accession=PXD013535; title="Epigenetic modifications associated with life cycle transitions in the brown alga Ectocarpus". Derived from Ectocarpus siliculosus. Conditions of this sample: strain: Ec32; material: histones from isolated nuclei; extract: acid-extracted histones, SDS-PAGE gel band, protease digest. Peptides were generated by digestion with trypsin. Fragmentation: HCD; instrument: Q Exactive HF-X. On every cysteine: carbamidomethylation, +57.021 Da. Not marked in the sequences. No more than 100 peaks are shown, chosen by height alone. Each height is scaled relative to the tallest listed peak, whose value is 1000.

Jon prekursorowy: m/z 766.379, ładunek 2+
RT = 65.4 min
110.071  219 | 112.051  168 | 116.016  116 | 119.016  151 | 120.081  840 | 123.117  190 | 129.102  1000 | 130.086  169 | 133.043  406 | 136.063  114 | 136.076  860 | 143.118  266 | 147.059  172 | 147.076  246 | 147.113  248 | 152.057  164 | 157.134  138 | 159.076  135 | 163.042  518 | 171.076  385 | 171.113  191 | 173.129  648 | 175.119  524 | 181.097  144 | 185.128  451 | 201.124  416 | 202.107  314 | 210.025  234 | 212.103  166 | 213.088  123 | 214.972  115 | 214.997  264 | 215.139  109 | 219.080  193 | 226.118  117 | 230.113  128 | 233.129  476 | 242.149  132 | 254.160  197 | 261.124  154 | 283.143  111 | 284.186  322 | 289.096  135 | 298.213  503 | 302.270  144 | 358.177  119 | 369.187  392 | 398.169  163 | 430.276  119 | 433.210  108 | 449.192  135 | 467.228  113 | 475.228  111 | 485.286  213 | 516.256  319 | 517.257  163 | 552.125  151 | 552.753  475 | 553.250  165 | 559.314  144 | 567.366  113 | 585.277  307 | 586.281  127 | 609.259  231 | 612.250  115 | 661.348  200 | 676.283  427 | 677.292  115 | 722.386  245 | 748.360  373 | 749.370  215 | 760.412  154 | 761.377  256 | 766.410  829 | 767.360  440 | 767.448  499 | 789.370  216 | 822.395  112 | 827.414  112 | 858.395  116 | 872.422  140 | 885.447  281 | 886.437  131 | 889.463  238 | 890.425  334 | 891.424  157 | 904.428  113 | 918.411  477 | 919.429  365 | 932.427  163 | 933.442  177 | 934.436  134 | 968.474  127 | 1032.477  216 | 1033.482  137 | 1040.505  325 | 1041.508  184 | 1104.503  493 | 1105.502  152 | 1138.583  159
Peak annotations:
- Imm-Y, 136.076
- a2, 173.129
- y1, 175.119
- b2, 201.124
- y4, 430.276
- y5, 559.314
- y6, 722.386
- y7, 885.447
- y8, 1032.477
- y8 iso1, 1033.482
- y10-CH4SO, 1138.583
Plausible peptides:
* TVEGIM[+15.9949]YYEAALR (prob. 99%)
Modifications: oxidation on M6
Theoretical neutral mass: 1530.7388 Da
Bond coverage: 7 of 12
Observed mass: 1530.743 Da
Residues whose order the peaks leave open: T1-V2, E3-I5, A10-L12